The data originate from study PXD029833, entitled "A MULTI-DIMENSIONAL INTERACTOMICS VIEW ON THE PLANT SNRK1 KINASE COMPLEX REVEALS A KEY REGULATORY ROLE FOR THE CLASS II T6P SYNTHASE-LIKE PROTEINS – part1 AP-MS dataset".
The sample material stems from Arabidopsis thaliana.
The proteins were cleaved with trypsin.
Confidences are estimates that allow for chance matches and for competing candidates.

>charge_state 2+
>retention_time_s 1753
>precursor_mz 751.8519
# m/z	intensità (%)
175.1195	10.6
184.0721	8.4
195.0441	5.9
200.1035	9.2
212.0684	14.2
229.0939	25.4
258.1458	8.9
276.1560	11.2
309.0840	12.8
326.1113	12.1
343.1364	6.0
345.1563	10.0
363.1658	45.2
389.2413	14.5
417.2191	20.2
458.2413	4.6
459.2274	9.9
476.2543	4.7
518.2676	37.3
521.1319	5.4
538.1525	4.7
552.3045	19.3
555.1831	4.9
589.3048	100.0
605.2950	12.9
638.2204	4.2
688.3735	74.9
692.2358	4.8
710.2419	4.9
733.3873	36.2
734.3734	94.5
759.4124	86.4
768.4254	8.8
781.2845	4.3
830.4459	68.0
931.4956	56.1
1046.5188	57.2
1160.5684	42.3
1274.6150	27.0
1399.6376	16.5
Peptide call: NNNNDTAAVATGGGAR
Estimated confidence: 99%
PTMs: none | Elemental formula: C57H95N23O25 | Theoretical neutral mass: 1501.6869 Da | Share of listed intensity explained: 64% | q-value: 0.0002 | Neutral mass: 1501.689 Da | Order taken from the database: G12-A15
Peak labels:
- y1, 175.1195
- y5, 417.2191
- y6, 518.2676
- y7, 589.3048
- y8, 688.3735
- y9, 759.4124
- y10, 830.4459
- y11, 931.4956
- y12, 1046.5188
- y13, 1160.5684
- y14, 1274.6150
- b2, 229.0939
- b3, 343.1364
- b2-17, 212.0684
- b3-17, 326.1113
- b5-17, 555.1831